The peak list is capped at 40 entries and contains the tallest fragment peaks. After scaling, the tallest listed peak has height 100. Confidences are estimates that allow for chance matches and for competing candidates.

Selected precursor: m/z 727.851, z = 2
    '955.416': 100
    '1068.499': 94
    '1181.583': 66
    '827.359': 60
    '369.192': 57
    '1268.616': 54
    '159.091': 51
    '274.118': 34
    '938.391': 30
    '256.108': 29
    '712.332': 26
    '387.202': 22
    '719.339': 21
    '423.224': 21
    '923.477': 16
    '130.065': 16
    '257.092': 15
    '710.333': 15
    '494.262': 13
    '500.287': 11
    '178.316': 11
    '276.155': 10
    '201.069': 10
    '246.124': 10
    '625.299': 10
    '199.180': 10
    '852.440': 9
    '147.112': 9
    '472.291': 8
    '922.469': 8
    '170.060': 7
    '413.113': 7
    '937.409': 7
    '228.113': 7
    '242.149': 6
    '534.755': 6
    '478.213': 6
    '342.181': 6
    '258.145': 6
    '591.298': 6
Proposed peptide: WSLLQDSMAFEK - confident
Calculated mass: 1453.6912 Da | Matched intensity: 85% | Bonds covered: 11 of 11 | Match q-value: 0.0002 | Observed mass: 1453.687 Da | Residues whose order the peaks leave open: none
Annotated peaks: y1 at 147.112, y2 at 276.155, y3 at 423.224, y4 at 494.262, y5 at 625.299, y6 at 712.332, y7 at 827.359, y8 at 955.416, y8++ at 478.213, y9 at 1068.499, y9++ at 534.755, y10 at 1181.583, y10++ at 591.298, y11 at 1268.616, b2 at 274.118, b3 at 387.202, b4 at 500.287, y2-H2O at 258.145, y8-H2O at 937.409, y8-NH3 at 938.391, b2-H2O at 256.108, b3-H2O at 369.192, a2 at 246.124, a4 at 472.291, p-NH3++ at 719.339, internal LQ at 242.149, W immonium at 159.091

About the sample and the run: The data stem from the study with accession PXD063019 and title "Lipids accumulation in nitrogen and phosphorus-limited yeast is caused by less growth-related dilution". Organisms in this study: Yarrowia lipolytica and Rhodotorula toruloides. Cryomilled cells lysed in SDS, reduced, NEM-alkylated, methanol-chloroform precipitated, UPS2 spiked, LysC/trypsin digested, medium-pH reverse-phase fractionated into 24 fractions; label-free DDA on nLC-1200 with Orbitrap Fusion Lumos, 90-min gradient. Sample details: strain: IFO0880; material: cells; method: label-free data-dependent acquisition, Orbitrap Fusion Lumos. Peptides were generated by digestion with trypsin. The technique used to fragment the peptides was HCD.